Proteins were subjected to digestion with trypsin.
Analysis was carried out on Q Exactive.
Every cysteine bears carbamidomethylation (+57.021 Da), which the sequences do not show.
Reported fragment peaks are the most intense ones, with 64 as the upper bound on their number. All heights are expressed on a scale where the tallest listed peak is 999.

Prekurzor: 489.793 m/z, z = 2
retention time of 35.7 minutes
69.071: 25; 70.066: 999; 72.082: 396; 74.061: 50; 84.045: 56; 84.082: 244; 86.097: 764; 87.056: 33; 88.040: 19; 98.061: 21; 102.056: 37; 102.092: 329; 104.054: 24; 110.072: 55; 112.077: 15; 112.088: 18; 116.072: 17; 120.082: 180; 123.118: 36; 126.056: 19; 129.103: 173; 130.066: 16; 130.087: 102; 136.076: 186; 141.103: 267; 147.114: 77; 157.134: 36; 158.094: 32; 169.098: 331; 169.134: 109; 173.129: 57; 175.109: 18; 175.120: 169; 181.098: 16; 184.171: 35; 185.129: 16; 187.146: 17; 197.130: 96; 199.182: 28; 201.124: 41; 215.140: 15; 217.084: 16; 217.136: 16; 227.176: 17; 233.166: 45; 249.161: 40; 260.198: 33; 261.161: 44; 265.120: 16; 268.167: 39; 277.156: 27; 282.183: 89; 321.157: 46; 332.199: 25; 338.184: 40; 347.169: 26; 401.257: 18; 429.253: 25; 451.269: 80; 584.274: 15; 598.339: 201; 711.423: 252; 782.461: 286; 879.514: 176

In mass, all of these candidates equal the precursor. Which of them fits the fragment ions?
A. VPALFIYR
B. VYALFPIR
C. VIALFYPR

A

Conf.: secure, 99%
Annotated peaks:
| m/z | ion |
|---|---|
| 70.066 | immonium P |
| 86.097 | immonium L/I |
| 72.082 | immonium V |
| 169.098 | internal PA |
| 782.461 | y6 |
| 141.103 | internal PA-28 |
| 711.423 | y5 |
| 598.339 | y4 |
| 136.076 | immonium Y |
| 120.082 | immonium F |
| 879.514 | y7 |
| 175.120 | y1 |
| 169.134 | a2 |
| 197.130 | b2 |
| 282.183 | internal PAL |
| 451.269 | y3 |
| 321.157 | y2-17 |
| 233.166 | internal LF-28 |
| 261.161 | internal LF |
| 249.161 | internal IY-28 |
| 338.184 | y2 |
| 268.167 | b3 |
| 157.134 | internal AL-28 |
| 158.094 | y1-17 |
| 277.156 | internal IY |
| 429.253 | internal PALF |
| 332.199 | internal ALF |
| 112.088 | immonium R-17 |
| 185.129 | internal AL |